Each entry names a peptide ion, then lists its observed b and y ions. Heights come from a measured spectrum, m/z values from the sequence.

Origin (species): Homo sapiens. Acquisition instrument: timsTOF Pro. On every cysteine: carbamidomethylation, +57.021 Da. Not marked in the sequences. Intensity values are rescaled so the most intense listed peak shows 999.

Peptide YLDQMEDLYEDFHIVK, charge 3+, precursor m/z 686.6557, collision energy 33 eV
246.181[555] y2
277.155[434] b2
322.200[549] y5 2+
359.265[456] y3
379.713[346] y6 2+
392.182[543] b3
496.324[796] y4
520.240[555] b4
525.766[340] y8 2+
582.308[209] y9 2+
639.822[148] y10 2+
643.393[609] y5
651.281[417] b5
704.343[165] y11 2+
758.420[960] y6
769.863[467] y12 2+
780.323[384] b6
833.893[230] y13 2+
850.351[241] b13 2+
887.462[774] y7
891.406[999] y14 2+
895.350[724] b7
947.948[236] y15 2+
1008.434[505] b8
1050.526[642] y8
1163.609[132] y9
1171.498[55] b9
1278.636[263] y10
1407.679[274] y11
1538.720[115] y12

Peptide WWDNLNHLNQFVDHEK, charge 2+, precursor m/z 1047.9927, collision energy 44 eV
413.214[671] y3
488.193[164] b3
528.241[149] y4
602.236[432] b4
627.310[999] y5
774.378[432] y6
829.363[492] b6
1016.480[149] y8
1079.506[149] b8
1193.549[149] b9
1266.623[567] y10
1380.666[149] y11

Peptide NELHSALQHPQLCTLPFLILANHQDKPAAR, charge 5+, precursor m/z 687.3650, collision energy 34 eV
244.093[481] b2
326.656[281] b6 2+
357.177[375] b3
414.246[687] y4
461.746[861] y8 2+
494.236[300] b4
515.757[169] b9 2+
518.768[518] y9 2+
542.341[805] y5
554.286[624] y10 2+
564.283[187] b10 2+
581.268[350] b5
610.828[699] y11 2+
628.313[524] b11 2+
652.305[387] b6
657.368[843] y6
667.370[943] y12 2+
684.855[537] b12 2+
723.912[943] y13 2+
764.870[281] b13 2+
765.389[187] b7
785.426[237] y7
797.447[306] y14 2+
815.394[606] b14 2+
845.973[999] y15 2+
871.936[593] b15 2+
893.448[293] b8
920.462[200] b16 2+
922.485[306] y8
993.996[387] b17 2+
1030.506[281] b9
1036.528[269] y9
1050.538[443] b18 2+
1107.565[312] y10
1202.152[306] y21 2+